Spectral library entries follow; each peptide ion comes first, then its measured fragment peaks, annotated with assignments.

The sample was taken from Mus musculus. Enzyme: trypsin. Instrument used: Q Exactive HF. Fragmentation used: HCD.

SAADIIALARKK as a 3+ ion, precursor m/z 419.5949
Peak: 879.415 / 9
Peak: 878.429 / 11
Peak: 799.553 / 31 y7
Peak: 775.481 / 12
Peak: 774.481 / 9
Peak: 766.322 / 7
Peak: 765.331 / 11
Peak: 764.338 / 7
Peak: 686.469 / 64 y6
Peak: 675.391 / 9
Peak: 661.398 / 25
Peak: 660.395 / 14
Peak: 615.431 / 25 y5
Peak: 604.353 / 7
Peak: 590.365 / 7
Peak: 589.358 / 6
Peak: 571.836 / 18
Peak: 569.808 / 42
Peak: 569.310 / 24
Peak: 560.803 / 6
Peak: 554.769 / 6
Peak: 549.854 / 32 y10^2+
Peak: 545.770 / 10
Peak: 514.348 / 12
Peak: 507.791 / 9
Peak: 504.251 / 7
Peak: 502.346 / 15 y4
Peak: 500.250 / 6
Peak: 492.293 / 6
Peak: 481.222 / 7
Peak: 480.220 / 7
Peak: 456.828 / 6
Peak: 456.774 / 11
Peak: 456.274 / 9
Peak: 439.725 / 7
Peak: 400.280 / 16 y7^2+
Peak: 379.209 / 11
Peak: 371.194 / 6 internal AADI
Peak: 364.125 / 13
Peak: 361.199 / 19
Peak: 300.155 / 24 internal ADI
Peak: 261.156 / 7
Peak: 260.197 / 18
Peak: 258.109 / 8 internal AAD
Peak: 253.093 / 15
Peak: 251.151 / 18
Peak: 229.118 / 9
Peak: 226.120 / 9
Peak: 223.155 / 10
Peak: 207.112 / 10
Peak: 201.123 / 15
Peak: 199.181 / 9
Peak: 183.150 / 7
Peak: 159.077 / 54 b2
Peak: 157.134 / 7
Peak: 147.113 / 65 y1
Peak: 136.076 / 24
Peak: 131.082 / 100 a2
Peak: 130.087 / 42 y1-NH3
Peak: 129.102 / 61 y1-H2O
Peak: 120.081 / 12
Peak: 117.103 / 10
Peak: 110.072 / 43
Peak: 102.056 / 9
Est. probability: 0.99

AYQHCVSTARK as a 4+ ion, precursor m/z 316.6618
Peak: 764.406 / 7 y7
Peak: 661.406 / 7 y6
Peak: 562.331 / 24 y5
Peak: 506.750 / 6 y9-NH3^2+
Peak: 475.300 / 9 y4
Peak: 463.756 / 4
Peak: 460.415 / 5
Peak: 451.241 / 14 y8^2+
Peak: 438.225 / 7
Peak: 434.236 / 5
Peak: 374.250 / 9 y3
Peak: 338.172 / 20
Peak: 313.183 / 5
Peak: 302.139 / 9
Peak: 301.163 / 5 y8^3+
Peak: 301.130 / 5
Peak: 299.061 / 4
Peak: 255.147 / 7
Peak: 249.098 / 8
Peak: 231.097 / 6
Peak: 215.083 / 9
Peak: 215.063 / 5
Peak: 211.602 / 5
Peak: 207.113 / 18 a2
Peak: 204.135 / 4
Peak: 181.097 / 4
Peak: 175.090 / 5
Peak: 147.113 / 27 y1
Peak: 136.076 / 100 Imm-Y
Peak: 130.087 / 19 y1-NH3
Peak: 129.102 / 35 y1-H2O
Peak: 122.096 / 4
Peak: 119.642 / 4
Peak: 119.049 / 6
Peak: 110.072 / 32 Imm-H
Peak: 104.053 / 4
Est. probability: 0.99

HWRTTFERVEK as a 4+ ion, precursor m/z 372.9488
Peak: 667.846 / 6 y10-NH3^2+
Peak: 616.380 / 5
Peak: 612.313 / 20
Peak: 611.819 / 6
Peak: 603.309 / 17
Peak: 598.369 / 10
Peak: 589.309 / 18
Peak: 587.313 / 5
Peak: 567.308 / 5
Peak: 549.767 / 2
Peak: 541.345 / 9
Peak: 528.314 / 7
Peak: 519.275 / 3
Peak: 513.939 / 4
Peak: 513.350 / 3
Peak: 491.920 / 6
Peak: 491.254 / 5
Peak: 489.249 / 5
Peak: 486.340 / 17
Peak: 479.729 / 5 b7^2+
Peak: 469.278 / 2
Peak: 454.231 / 33
Peak: 451.242 / 21 y10^3+
Peak: 448.228 / 15 b10^3+
Peak: 445.244 / 8
Peak: 438.895 / 17
Peak: 405.216 / 6 b9^3+
Peak: 395.880 / 6
Peak: 387.271 / 26
Peak: 384.239 / 6
Peak: 363.736 / 2
Peak: 361.942 / 4
Peak: 359.200 / 5
Peak: 358.187 / 2
Peak: 357.068 / 27
Peak: 355.070 / 17
Peak: 341.673 / 2 b5^2+
Peak: 324.149 / 3 b2
Peak: 301.925 / 4
Peak: 287.007 / 9
Peak: 285.009 / 5
Peak: 274.186 / 20
Peak: 258.144 / 5 y2-H2O
Peak: 244.166 / 6
Peak: 243.672 / 4
Peak: 241.082 / 6
Peak: 240.627 / 3 b3^2+
Peak: 240.134 / 3
Peak: 231.095 / 3
Peak: 213.087 / 5
Peak: 204.134 / 7
Peak: 201.123 / 4
Peak: 195.076 / 4
Peak: 189.105 / 6
Peak: 185.165 / 3
Peak: 175.119 / 12
Peak: 147.113 / 33 y1
Peak: 136.075 / 4
Peak: 130.086 / 38 y1-NH3
Peak: 129.102 / 49 y1-H2O
Peak: 120.081 / 25 Imm-F
Peak: 115.087 / 4
Peak: 110.072 / 100 Imm-H
Peak: 102.055 / 12 Imm-E
Est. probability: 0.99